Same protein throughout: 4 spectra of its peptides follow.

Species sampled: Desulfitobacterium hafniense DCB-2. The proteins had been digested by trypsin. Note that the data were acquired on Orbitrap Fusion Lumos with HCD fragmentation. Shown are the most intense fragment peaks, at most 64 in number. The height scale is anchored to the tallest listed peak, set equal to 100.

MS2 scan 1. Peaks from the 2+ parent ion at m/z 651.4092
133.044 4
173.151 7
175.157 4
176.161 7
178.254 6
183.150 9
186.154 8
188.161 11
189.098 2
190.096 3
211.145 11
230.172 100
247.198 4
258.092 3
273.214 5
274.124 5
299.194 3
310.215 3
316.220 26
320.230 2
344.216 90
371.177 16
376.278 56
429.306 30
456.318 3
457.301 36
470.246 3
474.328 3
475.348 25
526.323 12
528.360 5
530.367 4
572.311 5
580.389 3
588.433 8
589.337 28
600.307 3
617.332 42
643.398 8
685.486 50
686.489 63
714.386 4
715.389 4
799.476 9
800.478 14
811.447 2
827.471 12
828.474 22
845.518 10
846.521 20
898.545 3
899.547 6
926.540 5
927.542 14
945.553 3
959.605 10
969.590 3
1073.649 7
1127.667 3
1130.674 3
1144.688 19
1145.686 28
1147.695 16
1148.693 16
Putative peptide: [TMT6plex]-NLC[Carbamidomethyl]PLVK[TMT6plex] - 0.99
Identified fragments:
- 133.044: imm. C(cam)
- 183.150: int PL-28
- 211.145: int PL
- 230.172: intact tag
- 258.092: int C[Carbamidomethyl]P
- 274.124: int LC[Carbamidomethyl]
- 310.215: int PLV
- 316.220: a(1)
- 344.216: b(1)
- 371.177: int LC[Carbamidomethyl]P
- 376.278: y(1)
- 429.306: a(2)
- 457.301: b(2)
- 470.246: int C[Carbamidomethyl]PLV
- 475.348: y(2)
- 588.433: y(3)
- 589.337: a(3)
- 600.307: b(3)-17
- 617.332: b(3)
- 685.486: y(4)
- 714.386: b(4)
- 799.476: a(5)
- 827.471: b(5)
- 845.518: y(5)
- 898.545: a(6)
- 926.540: b(6)

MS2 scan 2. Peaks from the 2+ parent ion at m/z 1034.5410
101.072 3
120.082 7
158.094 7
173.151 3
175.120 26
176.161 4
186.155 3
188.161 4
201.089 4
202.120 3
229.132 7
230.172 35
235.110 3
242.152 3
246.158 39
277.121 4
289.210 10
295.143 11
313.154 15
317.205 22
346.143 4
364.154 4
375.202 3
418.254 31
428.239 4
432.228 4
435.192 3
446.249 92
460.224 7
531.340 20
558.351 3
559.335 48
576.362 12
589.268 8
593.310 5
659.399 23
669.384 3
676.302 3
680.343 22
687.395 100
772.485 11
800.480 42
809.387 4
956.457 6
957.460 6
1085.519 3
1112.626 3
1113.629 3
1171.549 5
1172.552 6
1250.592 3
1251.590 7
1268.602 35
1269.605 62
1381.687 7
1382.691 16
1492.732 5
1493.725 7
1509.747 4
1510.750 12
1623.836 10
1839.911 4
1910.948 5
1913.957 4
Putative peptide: [TMT6plex]-SEIQLPSQFESFAEAR - 0.95
Identified fragments:
- 101.072: imm. Q
- 120.082: imm. F
- 158.094: y(1)-17
- 175.120: y(1)
- 201.089: int AE
- 229.132: y(2)-17
- 230.172: intact tag
- 235.110: int SF
- 242.152: int IQ
- 246.158: y(2)
- 277.121: int FE
- 289.210: a(1)
- 295.143: int PSQ-18
- 313.154: int PSQ
- 317.205: b(1)
- 346.143: int FES-18
- 364.154: int FES
- 375.202: y(3)
- 418.254: a(2)
- 428.239: b(2)-18
- 435.192: int ESFA
- 446.249: b(2)
- 460.224: int PSQF
- 531.340: a(3)
- 559.335: b(3)
- 589.268: int PSQFE
- 593.310: y(5)
- 659.399: a(4)
- 669.384: b(4)-18
- 676.302: int PSQFES
- 680.343: y(6)
- 687.395: b(4)
- 772.485: a(5)
- 800.480: b(5)
- 809.387: y(7)
- 956.457: y(8)
- 957.460: y(8) iso1
- 1112.626: b(8)
- 1113.629: b(8) iso1
- 1171.549: y(10)
- 1172.552: y(10) iso1
- 1250.592: y(11)-18
- 1268.602: y(11)
- 1381.687: y(12)
- 1492.732: y(13)-17
- 1493.725: y(13)-17 iso1
- 1509.747: y(13)

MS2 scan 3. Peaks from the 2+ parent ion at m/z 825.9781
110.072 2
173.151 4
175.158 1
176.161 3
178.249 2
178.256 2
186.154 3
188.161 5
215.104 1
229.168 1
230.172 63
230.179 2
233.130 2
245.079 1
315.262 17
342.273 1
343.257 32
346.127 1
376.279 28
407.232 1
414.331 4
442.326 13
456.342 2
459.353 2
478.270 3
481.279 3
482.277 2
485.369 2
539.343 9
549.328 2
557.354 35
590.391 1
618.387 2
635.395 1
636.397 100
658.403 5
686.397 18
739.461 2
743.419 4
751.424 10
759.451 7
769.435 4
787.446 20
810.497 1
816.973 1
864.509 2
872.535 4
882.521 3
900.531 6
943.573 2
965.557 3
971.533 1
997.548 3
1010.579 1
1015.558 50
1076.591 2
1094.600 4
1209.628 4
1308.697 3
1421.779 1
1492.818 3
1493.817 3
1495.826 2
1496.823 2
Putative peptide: [TMT6plex]-LVDETIDPYK[TMT6plex] - 0.99
Identified fragments:
- 215.104: int VD
- 230.172: intact tag
- 245.079: int DE
- 315.262: a(1)
- 343.257: b(1)
- 346.127: int DET
- 376.279: y(1)
- 414.331: a(2)
- 442.326: b(2)
- 539.343: y(2)
- 557.354: b(3)
- 618.387: y(3)-18
- 636.397: y(3)
- 658.403: a(4)
- 686.397: b(4)
- 751.424: y(4)
- 759.451: a(5)
- 769.435: b(5)-18
- 787.446: b(5)
- 816.973: precursor-18^2+
- 864.509: y(5)
- 872.535: a(6)
- 882.521: b(6)-18
- 900.531: b(6)
- 965.557: y(6)
- 997.548: b(7)-18
- 1015.558: b(7)
- 1076.591: y(7)-18
- 1094.600: y(7)
- 1209.628: y(8)
- 1308.697: y(9)

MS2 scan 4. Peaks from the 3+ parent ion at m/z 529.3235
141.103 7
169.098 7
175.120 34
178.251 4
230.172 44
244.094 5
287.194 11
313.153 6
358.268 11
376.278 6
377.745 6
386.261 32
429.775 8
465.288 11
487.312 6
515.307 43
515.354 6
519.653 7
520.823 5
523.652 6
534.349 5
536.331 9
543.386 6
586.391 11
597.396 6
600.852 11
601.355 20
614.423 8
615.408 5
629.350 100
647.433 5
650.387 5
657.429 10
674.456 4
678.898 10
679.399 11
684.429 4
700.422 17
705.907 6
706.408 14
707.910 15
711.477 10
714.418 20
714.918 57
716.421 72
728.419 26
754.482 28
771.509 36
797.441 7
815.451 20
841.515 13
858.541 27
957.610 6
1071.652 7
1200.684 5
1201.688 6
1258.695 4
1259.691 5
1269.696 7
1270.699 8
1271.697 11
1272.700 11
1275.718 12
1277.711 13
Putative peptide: [TMT6plex]-GVENVSPAAK[TMT6plex]R - 0.99
Identified fragments:
- 141.103: int PA-28
- 169.098: int PA
- 175.120: y(1)
- 230.172: intact tag
- 244.094: int EN
- 287.194: b(1)
- 358.268: a(2)
- 377.745: y(5)-17^2+
- 386.261: b(2)
- 429.775: y(6)^2+
- 487.312: a(3)
- 515.307: b(3)
- 515.354: y(2)-17
- 523.652: precursor-17^3+
- 536.331: y(8)^2+
- 586.391: y(3)-17
- 597.396: int PAAK[TMT6plex]
- 600.852: y(9)^2+
- 601.355: a(4)
- 629.350: b(4)
- 650.387: y(10)^2+
- 657.429: y(4)-17
- 674.456: y(4)
- 700.422: a(5)
- 728.419: b(5)
- 754.482: y(5)-17
- 771.509: y(5)
- 797.441: b(6)-18
- 815.451: b(6)
- 841.515: y(6)-17
- 858.541: y(6)
- 957.610: y(7)
- 1071.652: y(8)

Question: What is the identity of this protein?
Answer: 2-hydroxyglutaryl-CoA dehydratase D-component (Dhaf_3912, B8FSD9).

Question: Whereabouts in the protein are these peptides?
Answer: SEIQLPSQFESFAEAR (2-17), NLCPLVK (75-81), GVENVSPAAKR (232-242), LVDETIDPYK (283-292).

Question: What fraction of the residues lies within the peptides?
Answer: Residue count: 44 covered of 384 total (11%).